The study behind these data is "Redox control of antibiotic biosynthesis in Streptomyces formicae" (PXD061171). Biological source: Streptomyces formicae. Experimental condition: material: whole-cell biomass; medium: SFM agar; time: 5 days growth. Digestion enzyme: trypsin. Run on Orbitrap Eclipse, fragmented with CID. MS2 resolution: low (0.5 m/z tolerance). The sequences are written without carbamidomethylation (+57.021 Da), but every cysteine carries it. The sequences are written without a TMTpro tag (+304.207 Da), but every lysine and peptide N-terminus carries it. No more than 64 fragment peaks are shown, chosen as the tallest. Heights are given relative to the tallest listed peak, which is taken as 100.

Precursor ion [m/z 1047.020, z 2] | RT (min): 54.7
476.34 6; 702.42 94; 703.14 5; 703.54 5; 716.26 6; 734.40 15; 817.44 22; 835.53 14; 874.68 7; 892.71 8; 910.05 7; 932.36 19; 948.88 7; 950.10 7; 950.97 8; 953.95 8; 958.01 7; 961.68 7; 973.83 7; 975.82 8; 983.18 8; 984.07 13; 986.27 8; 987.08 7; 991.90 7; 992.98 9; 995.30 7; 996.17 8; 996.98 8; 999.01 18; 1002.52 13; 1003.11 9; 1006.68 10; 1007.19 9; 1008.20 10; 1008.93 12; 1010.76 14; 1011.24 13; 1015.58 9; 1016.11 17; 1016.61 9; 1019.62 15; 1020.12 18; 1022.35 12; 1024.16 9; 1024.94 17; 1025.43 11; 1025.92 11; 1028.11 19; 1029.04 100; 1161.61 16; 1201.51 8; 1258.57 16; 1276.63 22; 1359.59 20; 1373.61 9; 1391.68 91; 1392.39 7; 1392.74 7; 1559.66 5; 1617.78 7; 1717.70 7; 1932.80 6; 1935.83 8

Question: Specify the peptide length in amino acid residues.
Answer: Residues: 18.

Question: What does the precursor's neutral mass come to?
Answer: 2092.025 Da, calculated as (m/z − 1.00728) × 2.

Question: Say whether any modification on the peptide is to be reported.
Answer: No, none to report.

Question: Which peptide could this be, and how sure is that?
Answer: AGTTVTGPGDDDPESTLR
Estimated probability: 0.99

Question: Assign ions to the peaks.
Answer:
476.34: y(4)
702.42: y(6)
932.36: y(8)
1201.51: y(11)
1258.57: y(12)
1359.59: y(13)
1559.66: y(15)
1717.70: y(17)
734.40: b(5)
835.53: b(6)
892.71: b(7)
1161.61: b(10)
1276.63: b(11)
1391.68: b(12)
1617.78: b(14)
1373.61: b(12)-H2O
961.68: a(8)
817.44: y(7) or b(6)-H2O

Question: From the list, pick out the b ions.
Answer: b5, b6, b7, b10, b11, b12 and b14.

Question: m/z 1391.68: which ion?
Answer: m/z 1391.68 corresponds to b(12), i.e. the first 12 residues (AGTTVTGPGDDD), charge 1+.

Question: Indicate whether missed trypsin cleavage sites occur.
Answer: No.